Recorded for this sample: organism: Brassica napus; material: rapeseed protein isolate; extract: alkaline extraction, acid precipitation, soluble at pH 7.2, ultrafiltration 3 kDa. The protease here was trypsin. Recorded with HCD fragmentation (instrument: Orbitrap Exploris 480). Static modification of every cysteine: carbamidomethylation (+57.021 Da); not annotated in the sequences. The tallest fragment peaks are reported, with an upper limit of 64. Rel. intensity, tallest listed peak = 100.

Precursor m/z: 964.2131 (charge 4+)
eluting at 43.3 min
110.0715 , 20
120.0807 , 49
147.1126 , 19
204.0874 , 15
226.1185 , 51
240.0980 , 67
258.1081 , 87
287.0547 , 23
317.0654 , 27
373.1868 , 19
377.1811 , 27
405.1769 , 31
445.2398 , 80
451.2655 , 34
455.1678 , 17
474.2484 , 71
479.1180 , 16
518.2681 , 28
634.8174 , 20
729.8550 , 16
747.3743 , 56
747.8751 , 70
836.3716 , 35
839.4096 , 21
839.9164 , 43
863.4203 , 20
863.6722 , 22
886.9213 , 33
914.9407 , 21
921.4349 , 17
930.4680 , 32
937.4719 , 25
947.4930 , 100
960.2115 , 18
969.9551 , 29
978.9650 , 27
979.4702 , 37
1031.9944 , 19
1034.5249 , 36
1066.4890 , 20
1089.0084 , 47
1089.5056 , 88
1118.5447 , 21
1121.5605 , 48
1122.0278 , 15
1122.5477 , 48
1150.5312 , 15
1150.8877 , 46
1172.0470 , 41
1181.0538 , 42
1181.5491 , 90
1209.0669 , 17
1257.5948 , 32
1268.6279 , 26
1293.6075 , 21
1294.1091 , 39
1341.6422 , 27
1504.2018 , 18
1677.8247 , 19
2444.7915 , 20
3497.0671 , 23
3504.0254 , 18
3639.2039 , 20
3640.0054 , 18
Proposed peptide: [Acetyl]-ASGFPPQKQETQPGVQHAMDPSPQFSSPNYKPSNK [90%]
Molecular formula: C169H253N47O55S
Calculated monoisotopic mass: 3852.8166 Da
Bonds covered: 12 of 34
Precursor neutral mass: 3852.823 Da
Annotated peaks:
  147.1126 y_1
  445.2398 y_4
  947.4930 y_8
  474.2484 y_8++
  1034.5249 y_9
  1121.5605 y_10
  1268.6279 y_11
  634.8174 y_11++
  747.3743 y_13++
  1677.8247 y_15
  839.4096 y_15++
  1066.4890 y_19++
  258.1081 b_3
  405.1769 b_4
  1341.6422 b_12
  1089.0084 b_20++
  1181.0538 b_22++
  1293.6075 b_24++
  240.0980 b_3-H2O
  1172.0470 b_22-H2O++
  377.1811 a_4
  226.1185 internal-PQ
  373.1868 internal-PQF
  451.2655 internal-PPQK
  455.1678 internal-HAMD
  110.0715 H immonium
  120.0807 F immonium
  747.8751 y_13++ 13C
  1089.5056 b_20++ 13C
  1181.5491 b_22++ 13C
  1294.1091 b_24++ 13C